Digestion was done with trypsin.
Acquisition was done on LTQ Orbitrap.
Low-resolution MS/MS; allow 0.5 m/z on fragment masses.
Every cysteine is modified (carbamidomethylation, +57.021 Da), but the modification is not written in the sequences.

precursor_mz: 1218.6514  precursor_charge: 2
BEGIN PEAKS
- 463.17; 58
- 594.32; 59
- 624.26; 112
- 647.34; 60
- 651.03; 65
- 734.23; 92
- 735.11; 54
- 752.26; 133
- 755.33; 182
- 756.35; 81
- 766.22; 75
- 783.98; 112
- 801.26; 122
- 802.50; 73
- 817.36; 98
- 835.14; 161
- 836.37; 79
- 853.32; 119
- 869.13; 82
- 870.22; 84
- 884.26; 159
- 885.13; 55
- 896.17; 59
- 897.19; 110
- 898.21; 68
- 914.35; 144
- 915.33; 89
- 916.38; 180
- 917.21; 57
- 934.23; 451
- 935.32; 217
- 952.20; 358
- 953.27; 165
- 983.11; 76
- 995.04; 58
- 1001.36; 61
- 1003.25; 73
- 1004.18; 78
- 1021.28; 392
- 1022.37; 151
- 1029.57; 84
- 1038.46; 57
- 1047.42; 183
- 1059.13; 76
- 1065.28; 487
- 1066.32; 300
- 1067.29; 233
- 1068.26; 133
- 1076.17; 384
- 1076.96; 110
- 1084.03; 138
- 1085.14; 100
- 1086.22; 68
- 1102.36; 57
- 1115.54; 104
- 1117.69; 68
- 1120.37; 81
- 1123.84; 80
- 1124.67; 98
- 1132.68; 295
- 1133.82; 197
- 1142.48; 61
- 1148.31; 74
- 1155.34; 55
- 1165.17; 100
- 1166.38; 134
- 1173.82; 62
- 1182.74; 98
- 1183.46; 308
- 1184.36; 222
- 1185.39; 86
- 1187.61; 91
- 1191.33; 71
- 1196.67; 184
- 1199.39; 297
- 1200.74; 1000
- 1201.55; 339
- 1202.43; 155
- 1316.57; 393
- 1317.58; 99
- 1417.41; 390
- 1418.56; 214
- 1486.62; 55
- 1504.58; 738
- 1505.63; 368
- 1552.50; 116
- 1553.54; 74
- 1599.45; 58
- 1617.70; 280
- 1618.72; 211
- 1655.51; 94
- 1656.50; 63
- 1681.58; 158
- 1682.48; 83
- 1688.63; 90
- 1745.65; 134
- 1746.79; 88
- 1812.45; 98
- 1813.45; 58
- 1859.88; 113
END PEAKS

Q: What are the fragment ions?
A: 624.26 = y6, 755.33 = y7 +M, 884.26 = y8 +E, 1021.28 = y9 +H, 1316.57 = y12 +VPV, 1417.41 = y13 +T, 1504.58 = y14 +S, 1617.70 = y15 +L, 1688.63 = y16 +A, 1745.65 = y17 +G, 1859.88 = y18 +N, 1047.42 = y20²⁺ +SF, 1076.17 = y21²⁺ +G, 1132.68 = y22²⁺ +I, 1552.50 = b16, 1681.58 = b17 +E, 1142.48 = b23²⁺, 1003.25 = y9-H2O, 1199.39 = y11-H2O, 1486.62 = y14-H2O, 995.04 = y19-H2O²⁺, 1038.46 = y20-H2O²⁺, 801.26 = b9-H2O, 914.35 = b10-H2O, 1001.36 = b11-H2O, 1120.37 = y10 or b12, 756.35 = y7 13C, 885.13 = y8 13C, 1022.37 = y9 13C, 1317.58 = y12 13C, 1418.56 = y13 13C, 1505.63 = y14 13C, 1553.54 = b16 13C, 1618.72 = y15 13C, 1682.48 = b17 13C, 1746.79 = y17 13C

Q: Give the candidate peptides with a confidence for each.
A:
1) TAIGSFNGALSTVPVHEMGTTVIK[Label:13C(6)] - high

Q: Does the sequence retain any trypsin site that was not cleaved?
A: Missed cleavages: none.

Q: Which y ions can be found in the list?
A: y6, y7, y8, y9, y12, y13, y14, y15, y16, y17, y18, y20, y21 and y22.

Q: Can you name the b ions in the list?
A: b16, b17 and b23.

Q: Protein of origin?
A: Acetyl-CoA acetyltransferase, cytosolic (Acat2, Q8CAY6), residues 16 to 39; the same sequence is also encoded elsewhere (other genes: 1).